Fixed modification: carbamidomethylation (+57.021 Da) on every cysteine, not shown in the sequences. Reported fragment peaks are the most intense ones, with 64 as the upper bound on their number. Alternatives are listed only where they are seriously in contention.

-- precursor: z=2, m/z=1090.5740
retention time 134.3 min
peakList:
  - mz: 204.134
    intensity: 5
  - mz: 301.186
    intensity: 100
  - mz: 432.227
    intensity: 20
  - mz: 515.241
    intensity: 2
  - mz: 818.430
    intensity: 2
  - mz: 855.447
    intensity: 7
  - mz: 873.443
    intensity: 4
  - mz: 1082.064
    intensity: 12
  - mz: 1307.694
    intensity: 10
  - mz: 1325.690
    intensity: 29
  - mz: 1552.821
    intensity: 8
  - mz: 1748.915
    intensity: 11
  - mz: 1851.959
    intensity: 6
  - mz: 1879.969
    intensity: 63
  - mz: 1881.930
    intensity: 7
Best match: TGINEINLPARQPGSSIMPGK
ID confidence: 90%
Alternative assignments: none
Monoisotopic mass: 2179.1419 Da
Precursor error: -3.9 ppm
Explained intensity: 98%
Backbone bonds with an ion: 8 of 20
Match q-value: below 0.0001
Protein: Aspartate ammonia-lyase (aspA, Q88C45)
Location: 313-333
Precursor neutral mass: 2179.133 Da
Residues the ladder does not order: T1-E5, N7-L8, P9-Q12, P13-S16, G20-K21
Fragment matches:
204.134 → y2
301.186 → y3
432.227 → y4
515.241 → b5
818.430 → b16^2+
855.447 → b8
873.443 → y9
1082.064 → p-NH3^2+
1307.694 → b12
1325.690 → y13
1552.821 → y15
1748.915 → b17
1851.959 → a18
1879.969 → b18

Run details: The specimen is from Pseudomonas putida KT2440. The sample: strain: PaW85 (KT2440 isogenic); material: whole cells; genotype: rluA deletion; medium: M9 glucose + casamino acids; time: mid-log phase. The enzyme used for digestion was trypsin. Acquisition instrument: LTQ Orbitrap XL.